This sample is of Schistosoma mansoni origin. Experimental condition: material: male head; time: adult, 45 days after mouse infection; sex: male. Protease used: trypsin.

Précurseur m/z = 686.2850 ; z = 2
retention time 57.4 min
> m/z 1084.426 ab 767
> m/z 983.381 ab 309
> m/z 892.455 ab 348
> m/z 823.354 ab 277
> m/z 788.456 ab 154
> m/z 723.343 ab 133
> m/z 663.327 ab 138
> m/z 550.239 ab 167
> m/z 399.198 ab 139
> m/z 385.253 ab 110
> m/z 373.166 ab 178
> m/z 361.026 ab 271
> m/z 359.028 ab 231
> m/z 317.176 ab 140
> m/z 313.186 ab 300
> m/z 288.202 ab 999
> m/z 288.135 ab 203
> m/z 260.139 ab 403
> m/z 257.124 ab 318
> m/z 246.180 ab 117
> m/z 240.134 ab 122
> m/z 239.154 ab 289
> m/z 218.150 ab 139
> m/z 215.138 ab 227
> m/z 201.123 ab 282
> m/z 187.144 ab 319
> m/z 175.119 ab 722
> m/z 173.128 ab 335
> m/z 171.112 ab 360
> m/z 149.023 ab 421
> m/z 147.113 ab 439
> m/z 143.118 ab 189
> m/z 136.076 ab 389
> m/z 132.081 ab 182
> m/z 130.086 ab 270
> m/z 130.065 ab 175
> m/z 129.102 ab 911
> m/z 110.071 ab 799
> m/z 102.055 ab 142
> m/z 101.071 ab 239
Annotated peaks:
  175.119 y1 +R
  550.239 y4 +C[+57.0215]NT
  663.327 y5 +L
  823.354 y6 +C[+57.0215]
  983.381 y7 +C[+57.0215]
  1084.426 y8 +T
  288.135 b2 +TW
  260.139 a2
First choice: TWTC[+57.0215]C[+57.0215]LC[+57.0215]NTR (almost certain)
Mods: carbamidomethylation on C4, carbamidomethylation on C5 and carbamidomethylation on C7
Error: +1.8 ppm
Share of listed intensity explained: 24%
Cleavages seen: 6 of 9
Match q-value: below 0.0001
Neutral mass: 1370.555 Da
Order not fixed by the main ion series: T1-W2, C7-T9